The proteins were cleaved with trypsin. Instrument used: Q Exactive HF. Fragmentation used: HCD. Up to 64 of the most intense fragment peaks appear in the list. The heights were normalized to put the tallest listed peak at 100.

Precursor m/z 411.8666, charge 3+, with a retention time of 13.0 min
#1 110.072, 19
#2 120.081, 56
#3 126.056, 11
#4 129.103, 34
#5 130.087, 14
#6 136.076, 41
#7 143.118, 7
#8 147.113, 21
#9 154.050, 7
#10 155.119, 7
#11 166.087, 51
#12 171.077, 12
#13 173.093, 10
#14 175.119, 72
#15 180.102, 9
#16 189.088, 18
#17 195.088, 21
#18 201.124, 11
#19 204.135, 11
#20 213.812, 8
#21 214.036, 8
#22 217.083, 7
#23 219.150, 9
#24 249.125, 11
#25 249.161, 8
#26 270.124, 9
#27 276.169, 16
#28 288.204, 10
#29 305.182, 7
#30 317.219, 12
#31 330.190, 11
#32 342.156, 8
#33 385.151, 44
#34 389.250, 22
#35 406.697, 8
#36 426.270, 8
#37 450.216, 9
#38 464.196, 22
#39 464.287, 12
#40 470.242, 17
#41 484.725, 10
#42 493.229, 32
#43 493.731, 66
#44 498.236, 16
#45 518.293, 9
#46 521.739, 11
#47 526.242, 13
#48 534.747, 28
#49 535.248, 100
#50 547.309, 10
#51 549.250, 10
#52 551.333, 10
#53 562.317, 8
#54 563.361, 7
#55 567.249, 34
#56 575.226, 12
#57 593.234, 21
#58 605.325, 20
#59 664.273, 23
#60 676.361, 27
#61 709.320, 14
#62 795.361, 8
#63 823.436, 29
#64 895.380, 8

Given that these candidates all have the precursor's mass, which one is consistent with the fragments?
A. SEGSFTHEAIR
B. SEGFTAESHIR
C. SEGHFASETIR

SEGHFASETIR (C). Matching b and y ions: 3 for A, 3 for B and 8 for C.

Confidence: very strong
Peak assignments:
* 110.072 = immonium H
* 120.081 = immonium F
* 175.119 = y1
* 189.088 = a2
* 217.083 = b2
* 288.204 = y2
* 342.156 = int. GHF
* 389.250 = y3
* 518.293 = y4
* 605.325 = y5
* 676.361 = y6
* 823.436 = y7